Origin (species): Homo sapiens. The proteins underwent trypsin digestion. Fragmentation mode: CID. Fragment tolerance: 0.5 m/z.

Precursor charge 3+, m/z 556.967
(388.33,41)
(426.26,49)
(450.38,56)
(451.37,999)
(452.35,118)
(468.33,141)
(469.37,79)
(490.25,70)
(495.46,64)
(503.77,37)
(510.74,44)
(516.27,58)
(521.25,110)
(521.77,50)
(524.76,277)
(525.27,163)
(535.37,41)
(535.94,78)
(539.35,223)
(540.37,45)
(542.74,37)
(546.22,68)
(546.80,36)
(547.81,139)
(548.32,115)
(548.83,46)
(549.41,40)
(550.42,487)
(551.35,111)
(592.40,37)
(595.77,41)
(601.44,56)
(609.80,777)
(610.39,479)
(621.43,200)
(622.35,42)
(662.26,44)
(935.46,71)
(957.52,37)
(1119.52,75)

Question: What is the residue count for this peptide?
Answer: It contains 11 residues.

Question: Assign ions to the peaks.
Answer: {"y1+": 451.37, "y2+": 550.42, "y3+": 621.43, "b7+": 935.46, "b7++": 468.33, "b8++": 524.76, "b9+": 1119.52, "b10++": 609.80, "y1+ M+1": 452.35, "y2+ M+1": 551.35, "y3+ M+1": 622.35}

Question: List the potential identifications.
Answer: NRQEYEDIAVK[+304.2071] - 99%